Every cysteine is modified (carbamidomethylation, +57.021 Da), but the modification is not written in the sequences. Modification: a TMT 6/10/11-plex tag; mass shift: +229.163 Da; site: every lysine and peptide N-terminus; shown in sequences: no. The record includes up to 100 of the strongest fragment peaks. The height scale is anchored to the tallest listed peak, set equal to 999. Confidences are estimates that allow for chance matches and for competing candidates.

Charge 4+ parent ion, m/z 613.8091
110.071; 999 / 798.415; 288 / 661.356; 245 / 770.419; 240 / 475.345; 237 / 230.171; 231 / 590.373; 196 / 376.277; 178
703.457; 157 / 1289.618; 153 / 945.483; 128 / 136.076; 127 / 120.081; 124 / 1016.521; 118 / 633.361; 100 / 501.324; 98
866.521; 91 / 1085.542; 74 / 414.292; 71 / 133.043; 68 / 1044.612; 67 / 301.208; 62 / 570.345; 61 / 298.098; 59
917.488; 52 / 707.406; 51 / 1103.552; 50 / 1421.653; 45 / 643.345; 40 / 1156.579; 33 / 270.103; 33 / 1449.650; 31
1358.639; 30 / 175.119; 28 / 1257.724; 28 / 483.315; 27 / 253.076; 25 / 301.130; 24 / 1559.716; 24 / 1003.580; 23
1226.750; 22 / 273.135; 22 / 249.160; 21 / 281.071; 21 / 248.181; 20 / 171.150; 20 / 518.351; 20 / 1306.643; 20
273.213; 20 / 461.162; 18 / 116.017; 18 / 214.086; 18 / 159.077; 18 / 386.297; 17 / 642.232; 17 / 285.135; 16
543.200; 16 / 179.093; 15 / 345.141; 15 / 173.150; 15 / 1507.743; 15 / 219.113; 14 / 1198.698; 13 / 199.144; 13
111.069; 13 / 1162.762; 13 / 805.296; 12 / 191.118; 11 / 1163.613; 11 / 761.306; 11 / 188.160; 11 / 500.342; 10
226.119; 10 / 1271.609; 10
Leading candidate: AISCHFASADCHYIDVK (very high)
Modifications: only the fixed ones; Elemental formula: C102[13C]8H168N26[15N]2O31S2; Protein: Phytanoyl-CoA dioxygenase, peroxisomal (PHYH, O14832); Organism: Homo sapiens; Order not fixed by the main ion series: A9-D10
Assigned peaks: 110.071 is H immonium; 120.081 is F immonium; 133.043 is C(cam) immonium; 136.076 is Y immonium; 159.077 is AS internal; 191.118 is FA-CO internal; 219.113 is FA internal; 230.171 is whole tag; 270.103 is CH-CO internal; 273.135 is HY-CO internal; 273.213 is a_1; 285.135 is HF internal; 298.098 is CH internal; 301.130 is HY internal; 301.208 is b_1; 345.141 is ASAD internal; 376.277 is y_1; 386.297 is a_2; 414.292 is b_2; 461.162 is CHY internal; 475.345 is y_2; 483.315 is b_3-H2O; 501.324 is b_3; 590.373 is y_3; 633.361 is a_4; 643.345 is b_4-H2O; 661.356 is b_4; 703.457 is y_4; 770.419 is a_5; 798.415 is b_5; 866.521 is y_5; 917.488 is a_6; 945.483 is b_6; 1003.580 is y_6; 1016.521 is b_7; 1085.542 is b_8-H2O; 1103.552 is b_8; 1156.579 is b_9-H2O; 1163.613 is y_7; 1271.609 is b_10-H2O; 1289.618 is b_10; 1421.653 is a_11; 1449.650 is b_11; 1507.743 is y_11

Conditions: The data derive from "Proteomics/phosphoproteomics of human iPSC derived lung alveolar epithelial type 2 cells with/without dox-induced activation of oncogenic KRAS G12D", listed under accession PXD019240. Sample species: Homo sapiens. Experimental condition: strain: iPSC line with NKX2-1 GFP and SFTPC tdTomato reporters; material: iPSC-derived alveolar epithelial type 2 cells; genotype: doxycycline-inducible KRAS G12D in AAVS1; extract: whole proteome; tmt mix: doxycycline vs vehicle. Proteolysis was carried out with trypsin. What were the spectra measured on? Q Exactive HF-X. Note that fragments of known charge are reported as if singly charged.